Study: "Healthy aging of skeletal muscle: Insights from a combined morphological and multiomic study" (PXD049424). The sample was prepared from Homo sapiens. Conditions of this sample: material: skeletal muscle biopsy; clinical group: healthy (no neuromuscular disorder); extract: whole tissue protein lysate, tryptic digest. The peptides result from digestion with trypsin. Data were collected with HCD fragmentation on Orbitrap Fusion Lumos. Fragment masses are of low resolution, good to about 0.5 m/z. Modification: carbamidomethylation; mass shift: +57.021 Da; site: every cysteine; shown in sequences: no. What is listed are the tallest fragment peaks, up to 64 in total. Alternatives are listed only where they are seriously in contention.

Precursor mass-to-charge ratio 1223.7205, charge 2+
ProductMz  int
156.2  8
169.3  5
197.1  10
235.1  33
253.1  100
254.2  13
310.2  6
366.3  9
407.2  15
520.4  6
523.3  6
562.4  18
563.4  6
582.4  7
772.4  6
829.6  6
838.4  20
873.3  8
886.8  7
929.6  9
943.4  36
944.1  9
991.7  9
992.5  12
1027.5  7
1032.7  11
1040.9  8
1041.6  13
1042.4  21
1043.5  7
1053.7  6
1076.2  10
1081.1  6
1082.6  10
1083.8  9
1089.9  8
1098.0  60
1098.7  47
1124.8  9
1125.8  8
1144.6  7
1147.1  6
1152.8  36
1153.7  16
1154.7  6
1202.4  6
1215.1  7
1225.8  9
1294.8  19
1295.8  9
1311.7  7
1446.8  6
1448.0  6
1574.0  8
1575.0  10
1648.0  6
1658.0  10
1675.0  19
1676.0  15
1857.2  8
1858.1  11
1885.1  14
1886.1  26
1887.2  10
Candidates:
1. SKRPIPISTTAPPVQTPLPVIPH (firm, 98%)
PTMs: none; Calculated mass: 2445.4108 Da; Intensity explained: 53%; Bond coverage: 9 of 22; Protein's organism: Homo sapiens; Measured neutral mass: 2445.426 Da; Cleavage: one end was not made by the enzyme; Order not fixed by the main ion series: S1-I5, P6-A11, P12-Q15, P17-L18
Ion assignments: 156.2 is y1; 235.1 is y2-18; 253.1 is y2; 366.3 is y3; 562.4 is y5; 563.4 is y5 M+1; 582.4 is b5; 772.4 is y7; 943.4 is b18^2; 991.7 is b19^2; 1053.7 is a10; 1082.6 is y10-18; 1098.0 is b21^2; 1124.8 is a11; 1152.8 is b11; 1153.7 is b11 M+1; 1294.8 is y12; 1295.8 is y12 M+1; 1574.0 is b15; 1658.0 is b16-17; 1675.0 is b16; 1676.0 is b16 M+1; 1857.2 is a18; 1885.1 is b18